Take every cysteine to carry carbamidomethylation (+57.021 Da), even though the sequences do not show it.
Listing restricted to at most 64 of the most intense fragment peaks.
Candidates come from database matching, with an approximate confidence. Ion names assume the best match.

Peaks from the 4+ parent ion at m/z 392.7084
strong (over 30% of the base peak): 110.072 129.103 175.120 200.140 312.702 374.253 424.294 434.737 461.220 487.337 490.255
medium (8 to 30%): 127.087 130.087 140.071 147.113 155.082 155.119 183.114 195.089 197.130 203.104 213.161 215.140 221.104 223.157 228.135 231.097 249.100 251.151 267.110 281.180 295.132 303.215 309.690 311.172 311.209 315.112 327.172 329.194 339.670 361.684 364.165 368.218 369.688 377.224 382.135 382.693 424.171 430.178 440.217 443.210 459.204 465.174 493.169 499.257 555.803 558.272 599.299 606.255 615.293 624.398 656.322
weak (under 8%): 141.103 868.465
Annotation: 175.120 y1+, 303.215 y2+, 374.253 y3+, 487.337 y4+, 624.398 y5+, 312.702 y5++, 377.224 y6++, 868.465 y7+, 434.737 y7++, 499.257 y8++, 555.803 y9++, 228.135 b2+, 368.218 y6-H2O++, 490.255 y8-H2O++, 311.172 b3-H2O+, 440.217 b4-H2O+, 200.140 a2+, 197.130 internal LT-H2O, 203.104 internal TE-CO, 215.140 internal LT, 223.157 internal HL-CO, 231.097 internal TE, 249.100 internal EH-H2O, 251.151 internal HL, 267.110 internal EH, 382.135 internal DEH, 110.072 imm H
Proposed sequence: NLTELEDEHLAKR
How sure: secure, 99%
Next best: none close
Modified residues: none
Explained intensity: 60%
Cleavages seen: 10 of 12
Protein: Nuclear valosin-containing protein-like (NVL, O15381)
Location: 74-86
Species: Homo sapiens
Order not fixed by the main ion series: N1-L2, T3-E4

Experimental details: The sample originates from Homo sapiens. Proteins were cut into peptides with trypsin. Frag. method: HCD.